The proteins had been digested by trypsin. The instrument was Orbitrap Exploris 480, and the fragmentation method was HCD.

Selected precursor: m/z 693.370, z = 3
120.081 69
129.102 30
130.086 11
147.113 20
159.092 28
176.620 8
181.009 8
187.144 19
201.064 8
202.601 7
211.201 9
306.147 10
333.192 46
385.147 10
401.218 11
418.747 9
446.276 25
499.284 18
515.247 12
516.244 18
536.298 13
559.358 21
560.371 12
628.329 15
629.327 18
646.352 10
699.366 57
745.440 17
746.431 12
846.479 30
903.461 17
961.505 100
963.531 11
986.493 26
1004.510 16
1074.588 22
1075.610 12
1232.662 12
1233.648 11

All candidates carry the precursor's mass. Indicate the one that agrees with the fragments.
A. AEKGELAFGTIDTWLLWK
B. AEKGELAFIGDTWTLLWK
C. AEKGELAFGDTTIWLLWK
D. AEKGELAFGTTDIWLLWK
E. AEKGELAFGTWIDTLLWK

A; AEKGELAFGTIDTWLLWK.

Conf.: 99%
Peak annotations: y7 961.51 | imm. F 120.08 | b7 699.37 | y2 333.19 | y1-H2O 129.10 | y6 846.48 | imm. W 159.09 | b10-H2O 986.49 | y3 446.28 | y8 1074.59 | y4 559.36 | y1 147.11 | int IDTW 516.24 | b9 903.46 | y5 745.44 | b10 1004.51 | b6 628.33 | b5 515.25 | y10 1232.66 | int TWL 401.22 | y1-NH3 130.09 | int FGT 306.15